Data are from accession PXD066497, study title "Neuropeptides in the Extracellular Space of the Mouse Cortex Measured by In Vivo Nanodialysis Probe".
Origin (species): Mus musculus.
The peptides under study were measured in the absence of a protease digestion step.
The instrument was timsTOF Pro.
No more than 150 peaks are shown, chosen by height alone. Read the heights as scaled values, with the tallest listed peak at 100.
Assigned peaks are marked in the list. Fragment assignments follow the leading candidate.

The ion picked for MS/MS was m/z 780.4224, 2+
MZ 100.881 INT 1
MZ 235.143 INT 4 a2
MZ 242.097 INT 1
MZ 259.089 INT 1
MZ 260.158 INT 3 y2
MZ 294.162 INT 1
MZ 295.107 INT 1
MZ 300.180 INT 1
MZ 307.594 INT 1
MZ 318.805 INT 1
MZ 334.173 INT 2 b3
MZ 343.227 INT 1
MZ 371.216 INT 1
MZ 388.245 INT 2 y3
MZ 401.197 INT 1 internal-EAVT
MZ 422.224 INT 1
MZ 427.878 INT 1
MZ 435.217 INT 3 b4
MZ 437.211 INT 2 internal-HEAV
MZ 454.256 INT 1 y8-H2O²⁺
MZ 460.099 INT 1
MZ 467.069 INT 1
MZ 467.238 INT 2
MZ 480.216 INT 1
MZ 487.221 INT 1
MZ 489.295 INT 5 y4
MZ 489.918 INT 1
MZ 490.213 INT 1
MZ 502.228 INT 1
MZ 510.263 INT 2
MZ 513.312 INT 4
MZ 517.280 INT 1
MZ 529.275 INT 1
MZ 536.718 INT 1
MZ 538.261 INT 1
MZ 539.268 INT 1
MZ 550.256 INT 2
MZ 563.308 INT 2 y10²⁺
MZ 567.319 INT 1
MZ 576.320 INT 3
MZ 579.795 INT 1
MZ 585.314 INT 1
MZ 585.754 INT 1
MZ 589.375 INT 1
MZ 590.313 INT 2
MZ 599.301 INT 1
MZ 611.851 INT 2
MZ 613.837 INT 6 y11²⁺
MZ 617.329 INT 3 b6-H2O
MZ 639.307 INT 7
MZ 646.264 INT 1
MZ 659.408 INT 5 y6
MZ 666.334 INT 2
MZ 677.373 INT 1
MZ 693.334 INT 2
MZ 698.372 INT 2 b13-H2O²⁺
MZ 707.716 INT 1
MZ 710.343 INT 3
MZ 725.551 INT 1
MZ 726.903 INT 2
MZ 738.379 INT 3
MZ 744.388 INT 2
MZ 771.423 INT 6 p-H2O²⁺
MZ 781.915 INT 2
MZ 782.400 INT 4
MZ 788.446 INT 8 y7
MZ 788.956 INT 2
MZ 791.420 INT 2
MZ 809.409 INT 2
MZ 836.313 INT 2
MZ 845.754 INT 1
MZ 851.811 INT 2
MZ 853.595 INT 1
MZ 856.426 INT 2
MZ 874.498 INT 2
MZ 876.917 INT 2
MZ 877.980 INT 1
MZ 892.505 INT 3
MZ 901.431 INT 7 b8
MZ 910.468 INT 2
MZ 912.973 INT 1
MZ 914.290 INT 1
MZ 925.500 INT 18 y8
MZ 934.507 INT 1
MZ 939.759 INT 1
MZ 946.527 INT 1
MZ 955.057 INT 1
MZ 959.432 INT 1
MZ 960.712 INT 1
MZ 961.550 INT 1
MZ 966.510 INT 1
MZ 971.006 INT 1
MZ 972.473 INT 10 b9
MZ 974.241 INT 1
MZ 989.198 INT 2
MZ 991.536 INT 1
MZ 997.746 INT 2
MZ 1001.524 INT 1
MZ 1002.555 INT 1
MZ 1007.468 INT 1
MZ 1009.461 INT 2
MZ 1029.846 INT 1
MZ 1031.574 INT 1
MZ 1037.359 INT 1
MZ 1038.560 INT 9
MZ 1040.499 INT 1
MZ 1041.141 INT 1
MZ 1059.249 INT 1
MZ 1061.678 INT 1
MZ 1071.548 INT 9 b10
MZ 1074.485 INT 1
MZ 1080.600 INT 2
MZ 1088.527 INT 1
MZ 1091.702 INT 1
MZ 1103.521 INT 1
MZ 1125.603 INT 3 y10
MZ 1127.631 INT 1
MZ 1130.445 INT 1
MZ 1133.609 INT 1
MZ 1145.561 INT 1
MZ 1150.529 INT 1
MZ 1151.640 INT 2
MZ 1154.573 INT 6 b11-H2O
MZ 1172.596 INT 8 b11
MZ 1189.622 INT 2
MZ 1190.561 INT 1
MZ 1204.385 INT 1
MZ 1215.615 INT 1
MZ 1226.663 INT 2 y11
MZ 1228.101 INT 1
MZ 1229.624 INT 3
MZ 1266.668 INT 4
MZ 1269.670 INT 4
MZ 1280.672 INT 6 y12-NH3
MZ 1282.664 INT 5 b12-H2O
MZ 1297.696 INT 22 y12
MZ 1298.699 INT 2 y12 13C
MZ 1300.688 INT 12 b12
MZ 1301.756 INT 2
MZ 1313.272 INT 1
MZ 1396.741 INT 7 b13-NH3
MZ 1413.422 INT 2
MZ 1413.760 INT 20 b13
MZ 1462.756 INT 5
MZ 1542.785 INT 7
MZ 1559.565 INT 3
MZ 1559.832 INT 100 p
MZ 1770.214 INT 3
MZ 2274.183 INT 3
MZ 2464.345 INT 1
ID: YVATSIHEAVTKIQ
Confidence: 0.99
Mods: none | Elemental formula: C70H114N18O22 | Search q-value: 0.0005 | Taxon: Mus musculus | Observed mass: 1558.830 Da | Stretches of unproven order: Y1-V2, S5-I6